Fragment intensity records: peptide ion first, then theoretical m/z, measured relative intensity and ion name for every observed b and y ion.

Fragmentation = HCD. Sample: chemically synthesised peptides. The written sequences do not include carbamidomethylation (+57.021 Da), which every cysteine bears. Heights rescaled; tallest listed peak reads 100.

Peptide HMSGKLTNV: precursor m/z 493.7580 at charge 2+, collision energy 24
118.086: 1 <y1> / 232.129: 16 <y2> / 269.107: 78 <b2> / 333.177: 9 <y3> / 356.139: 5 <b3> /
378.197: 12 <b7++> / 425.229: 2 <y8++> / 435.219: 21 <b8++> / 446.261: 3 <y4> / 541.255: 7 <b5> /
631.377: 7 <y6> / 654.339: 10 <b6> / 718.409: 100 <y7> / 755.387: 17 <b7> / 849.450: 56 <y8>

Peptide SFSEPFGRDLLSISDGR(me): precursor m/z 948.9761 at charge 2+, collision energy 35
189.135: 13 <y1> / 235.108: 15 <b2> / 246.156: 100 <y2> / 322.140: 8 <b3> / 361.183: 2 <y3> /
448.215: 6 <y4> / 561.299: 2 <y5> / 601.828: 2 <y11++> / 648.331: 13 <y6> / 723.889: 45 <y13++> /
761.415: 7 <y7> / 788.410: 1 <y14++> / 874.499: 19 <y8> / 908.426: 5 <b8> / 989.526: 10 <y9> /
1023.453: 13 <b9> / 1249.621: 7 <b11> / 1336.653: 6 <b12> / 1449.737: 2 <b13> / 1536.769: 2 <b14> /
1651.796: 34 <b15> / 1708.818: 2 <b16>

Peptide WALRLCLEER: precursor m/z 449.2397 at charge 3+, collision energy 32
175.119: 9 <y1> / 258.124: 1 <b2> / 304.162: 14 <y2> / 433.204: 3 <y3> / 488.256: 3 <y7++> /
544.798: 27 <y8++> / 546.288: 3 <y4> / 580.316: 100 <y9++> / 706.319: 4 <y5> / 819.403: 6 <y6>

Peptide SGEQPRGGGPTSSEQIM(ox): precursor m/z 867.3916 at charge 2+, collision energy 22
166.053: 20 <y1> / 274.103: 6 <b3> / 279.137: 59 <y2> / 402.162: 18 <b4> / 407.196: 17 <y3> /
536.238: 5 <y4> / 599.776: 1 <b13++> / 623.271: 9 <y5> / 655.316: 9 <b6> / 664.297: 7 <b14++> /
666.814: 22 <y13++> / 710.303: 10 <y6> / 712.337: 2 <b7> / 728.327: 77 <b15++> / 730.844: 14 <y14++> /
769.359: 5 <b8> / 784.869: 100 <b16++> / 795.365: 4 <y15++> / 823.876: 1 <y16++> / 826.380: 9 <b9> /
908.403: 5 <y8> / 965.424: 3 <y9> / 1022.446: 1 <y10> / 1024.481: 9 <b11> / 1079.467: 3 <y11> /
1111.513: 10 <b12> / 1198.545: 6 <b13> / 1327.587: 14 <b14> / 1332.621: 13 <y13> / 1455.646: 20 <b15> /
1568.730: 5 <b16>

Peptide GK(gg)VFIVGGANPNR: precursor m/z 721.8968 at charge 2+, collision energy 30
175.119: 4 <y1> / 300.167: 28 <b2> / 386.215: 14 <y3> / 399.235: 39 <b3> / 500.258: 7 <y4> /
529.293: 2 <b10++> / 546.303: 17 <b4> / 571.295: 4 <y5> / 628.316: 13 <y6> / 659.388: 22 <b5> /
685.338: 96 <y7> / 693.386: 2 <y12++> / 758.456: 15 <b6> / 784.406: 95 <y8> / 815.477: 2 <b7> /
872.499: 1 <b8> / 897.490: 55 <y9> / 1044.558: 100 <y10> / 1057.579: 2 <b10> / 1143.627: 57 <y11>

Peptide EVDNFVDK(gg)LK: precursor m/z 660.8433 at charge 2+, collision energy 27
147.113: 24 <y1> / 229.118: 21 <b2> / 260.197: 20 <y2> / 344.145: 5 <b3> / 432.253: 2 <y6++> /
458.188: 8 <b4> / 489.274: 6 <y7++> / 502.335: 24 <y3> / 546.788: 15 <y8++> / 596.322: 6 <y9++> /
605.257: 18 <b5> / 617.362: 84 <y4> / 704.325: 3 <b6> / 716.430: 100 <y5> / 819.352: 2 <b7> /
863.499: 43 <y6> / 977.541: 23 <y7> / 1061.490: 2 <b8> / 1092.568: 63 <y8> / 1174.574: 3 <b9>

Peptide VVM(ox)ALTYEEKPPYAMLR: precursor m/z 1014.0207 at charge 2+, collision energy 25
175.119: 7 <y1> / 199.144: 8 <b2> / 288.203: 4 <y2> / 346.180: 8 <b3> / 417.217: 21 <b4> /
490.281: 4 <y4> / 530.301: 13 <b5> / 631.348: 14 <b6> / 749.374: 4 <y12++> / 750.397: 6 <y6> /
805.916: 8 <y13++> / 841.435: 9 <y14++> / 847.449: 100 <y7> / 914.952: 28 <y15++> / 923.454: 11 <b8> /
964.486: 4 <y16++> / 975.544: 21 <y8> / 1052.497: 9 <b9> / 1104.587: 16 <y9> / 1180.592: 7 <b10> /
1233.630: 17 <y10> / 1396.693: 23 <y11> / 1497.741: 29 <y12> / 1610.825: 7 <y13> / 1681.862: 5 <y14>

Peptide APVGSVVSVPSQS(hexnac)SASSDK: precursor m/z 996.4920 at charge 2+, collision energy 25
147.113: 3 <y1> / 169.097: 6 <b2> / 262.140: 2 <y2> / 268.166: 7 <b3> / 325.187: 7 <b4> /
349.172: 4 <y3> / 412.219: 9 <b5> / 436.204: 6 <y4> / 507.241: 4 <y5> / 511.287: 33 <b6> /
594.273: 4 <y6> / 610.356: 44 <b7> / 697.388: 18 <b8> / 796.456: 52 <b9> / 884.384: 4 <y7> /
960.973: 3 <y18++> / 1012.443: 2 <y8> / 1099.475: 3 <y9> / 1108.600: 2 <b12> / 1196.528: 100 <y10> /
1295.596: 11 <y11> / 1382.628: 28 <y12> / 1481.697: 17 <y13> / 1580.765: 3 <y14> / 1724.818: 2 <y16>

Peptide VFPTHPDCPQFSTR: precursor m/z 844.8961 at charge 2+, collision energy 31
175.119: 6 <y1> / 247.144: 9 <b2> / 363.199: 2 <y3> / 510.267: 2 <y4> / 554.248: 5 <y9++> /
582.303: 8 <b5> / 622.777: 21 <y10++> / 673.301: 2 <y11++> / 721.828: 56 <y12++> / 735.378: 10 <y6> /
795.362: 11 <y13++> / 895.409: 26 <y7> / 1010.436: 8 <y8> / 1107.489: 100 <y9> / 1244.548: 6 <y10> /
1345.595: 5 <y11> / 1442.648: 5 <y12>

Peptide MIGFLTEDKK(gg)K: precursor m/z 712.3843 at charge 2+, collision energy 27
147.113: 21 <y1> / 245.132: 31 <b2> / 302.153: 29 <b3> / 389.251: 15 <y2> / 449.222: 20 <b4> /
517.346: 13 <y3> / 561.811: 24 <y8++> / 590.322: 100 <y9++> / 632.373: 12 <y4> / 646.864: 35 <y10++> /
761.415: 16 <y5> / 862.463: 67 <y6> / 975.547: 54 <y7> / 1179.637: 78 <y9>

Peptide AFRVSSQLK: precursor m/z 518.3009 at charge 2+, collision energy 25
147.113: 83 <y1> / 219.113: 8 <b2> / 260.197: 37 <y2> / 375.214: 12 <b3> / 388.706: 16 <b7++> /
445.248: 9 <b8++> / 475.287: 6 <y4> / 482.782: 8 <y8++> / 561.314: 7 <b5> / 562.320: 6 <y5> /
648.346: 5 <b6> / 661.388: 8 <y6> / 776.405: 83 <b7> / 817.489: 4 <y7> / 889.489: 100 <b8>

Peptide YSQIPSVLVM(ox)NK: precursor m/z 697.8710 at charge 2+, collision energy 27
251.103: 3 <b2> / 261.156: 1 <y2> / 379.161: 43 <b3> / 408.191: 7 <y3> / 452.252: 7 <y8++> /
492.245: 15 <b4> / 507.260: 5 <y4> / 508.794: 1 <y9++> / 620.344: 5 <y5> / 719.412: 2 <y6> /
775.398: 1 <b7> / 806.444: 3 <y7> / 903.497: 100 <y8> / 1016.581: 7 <y9>

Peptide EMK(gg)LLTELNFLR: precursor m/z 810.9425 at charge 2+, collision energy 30
175.119: 10 <y1> / 261.090: 1 <b2> / 288.203: 7 <y2> / 435.271: 7 <y3> / 503.228: 36 <b3> /
549.314: 19 <y4> / 616.312: 11 <b4> / 662.398: 23 <y5> / 680.901: 22 <y10++> / 729.396: 8 <b5> /
746.421: 3 <y11++> / 791.441: 27 <y6> / 830.444: 1 <b6> / 892.489: 94 <y7> / 959.487: 2 <b7> /
1005.573: 100 <y8> / 1118.657: 74 <y9> / 1360.795: 6 <y10>